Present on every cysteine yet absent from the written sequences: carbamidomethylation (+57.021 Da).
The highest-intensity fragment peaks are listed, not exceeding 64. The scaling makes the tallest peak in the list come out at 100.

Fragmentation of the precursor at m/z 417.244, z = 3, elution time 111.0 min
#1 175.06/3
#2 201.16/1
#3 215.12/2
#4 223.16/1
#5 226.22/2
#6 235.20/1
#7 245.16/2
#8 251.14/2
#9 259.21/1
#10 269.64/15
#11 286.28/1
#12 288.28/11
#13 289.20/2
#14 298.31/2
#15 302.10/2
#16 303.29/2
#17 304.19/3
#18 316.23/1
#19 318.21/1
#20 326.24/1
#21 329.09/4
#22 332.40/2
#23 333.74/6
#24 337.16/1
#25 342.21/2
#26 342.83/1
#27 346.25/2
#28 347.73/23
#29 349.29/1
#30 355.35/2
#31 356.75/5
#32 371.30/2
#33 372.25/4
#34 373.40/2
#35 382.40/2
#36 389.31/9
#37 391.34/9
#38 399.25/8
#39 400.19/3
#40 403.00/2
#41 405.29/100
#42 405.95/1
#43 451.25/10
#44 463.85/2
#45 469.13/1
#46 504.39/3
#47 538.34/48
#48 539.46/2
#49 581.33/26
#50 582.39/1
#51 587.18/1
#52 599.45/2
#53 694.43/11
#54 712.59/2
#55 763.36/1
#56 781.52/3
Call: EIKDLLSYLR (99%)
Molecular formula: C57H96N14O17
Share of listed intensity explained: 48%
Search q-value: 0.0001
Protein's organism: Staphylococcus aureus
Order not fixed by the main ion series: E1-I2, K3-L6
Marked peaks:
ion	m/z
y1	175.06
y4²⁺	269.64
y2	288.28
b6-H2O²⁺	347.73
b6²⁺	356.75
b7-H2O²⁺	391.34
y3	451.25
y8²⁺	504.39
y4	538.34
y4 13C	539.46
b5-H2O	581.33
b5-H2O 13C	582.39
b6-H2O	694.43
b7-H2O	781.52

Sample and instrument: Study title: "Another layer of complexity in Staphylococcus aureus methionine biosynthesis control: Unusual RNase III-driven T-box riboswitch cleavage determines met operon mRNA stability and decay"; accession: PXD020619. Species sampled: Staphylococcus aureus subsp. aureus str. Newman. Sample details: strain: Newman; material: cells; medium: chemically defined medium without methionine; treatment: methionine addition after methionine deprivation; dose: 10 mM methionine; time: 240 min after methionine addition; method: Orbitrap Elite, label-free. Digested with trypsin. Spectra were acquired by CID fragmentation. Fragments were measured at unit resolution, so match them within 0.5 m/z.